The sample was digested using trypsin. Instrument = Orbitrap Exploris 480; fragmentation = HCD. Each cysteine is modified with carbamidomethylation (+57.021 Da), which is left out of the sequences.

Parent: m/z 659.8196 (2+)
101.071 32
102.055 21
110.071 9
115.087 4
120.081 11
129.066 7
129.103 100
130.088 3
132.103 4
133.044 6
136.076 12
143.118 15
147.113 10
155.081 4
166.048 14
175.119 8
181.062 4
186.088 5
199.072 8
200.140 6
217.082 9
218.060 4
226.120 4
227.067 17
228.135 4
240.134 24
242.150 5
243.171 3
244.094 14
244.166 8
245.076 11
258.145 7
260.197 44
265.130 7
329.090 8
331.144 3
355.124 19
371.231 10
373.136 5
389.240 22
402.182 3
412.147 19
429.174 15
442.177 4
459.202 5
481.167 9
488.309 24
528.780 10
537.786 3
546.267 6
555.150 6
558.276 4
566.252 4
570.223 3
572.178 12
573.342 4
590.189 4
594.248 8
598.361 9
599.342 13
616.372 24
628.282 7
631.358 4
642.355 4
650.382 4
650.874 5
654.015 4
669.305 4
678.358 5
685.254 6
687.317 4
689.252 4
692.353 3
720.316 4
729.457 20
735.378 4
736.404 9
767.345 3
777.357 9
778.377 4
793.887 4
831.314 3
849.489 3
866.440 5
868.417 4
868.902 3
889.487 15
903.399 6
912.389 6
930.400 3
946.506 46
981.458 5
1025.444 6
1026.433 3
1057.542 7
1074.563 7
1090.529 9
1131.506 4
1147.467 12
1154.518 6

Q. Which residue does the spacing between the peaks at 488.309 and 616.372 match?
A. The difference is 128.063, which corresponds to glutamine (Q), residue mass 128.059.

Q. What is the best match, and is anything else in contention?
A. EDQGCIQVEKL
Match probability: 99%

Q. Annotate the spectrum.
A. {"101.071": "immonium Q", "102.055": "a1", "132.103": "y1", "133.044": "immonium C(cam)", "186.088": "internal QG", "200.140": "internal QV-CO", "217.082": "a2", "218.060": "internal GC", "227.067": "b2-H2O", "228.135": "internal QV", "240.134": "internal EK-H2O", "242.150": "internal IQ", "243.171": "y2-NH3", "244.094": "internal DQ", "245.076": "b2", "258.145": "internal EK", "260.197": "y2", "331.144": "internal GCI", "355.124": "b3-H2O", "371.231": "y3-H2O", "373.136": "b3", "389.240": "y3", "402.182": "internal CIQ", "412.147": "b4-H2O", "459.202": "internal QGCI", "488.309": "y4", "528.780": "y9-H2O(2+)", "537.786": "y9(2+)", "572.178": "b5-H2O", "590.189": "b5", "598.361": "y5-H2O", "599.342": "y5-NH3", "616.372": "y5", "729.457": "y6", "889.487": "y7", "912.389": "b8-H2O", "930.400": "b8", "946.506": "y8", "1057.542": "y9-NH3", "1074.563": "y9"}

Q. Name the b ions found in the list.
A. b2, b3, b5 and b8.

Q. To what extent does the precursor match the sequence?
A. The calculated value is m/z 659.8190, and the resulting error is +0.9 ppm.

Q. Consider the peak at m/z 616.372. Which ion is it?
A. Peak at m/z 616.372, assigned y5: the last 5 residues (QVEKL), charge 1+.

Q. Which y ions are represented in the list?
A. y1, y2, y3, y4, y5, y6, y7, y8 and y9.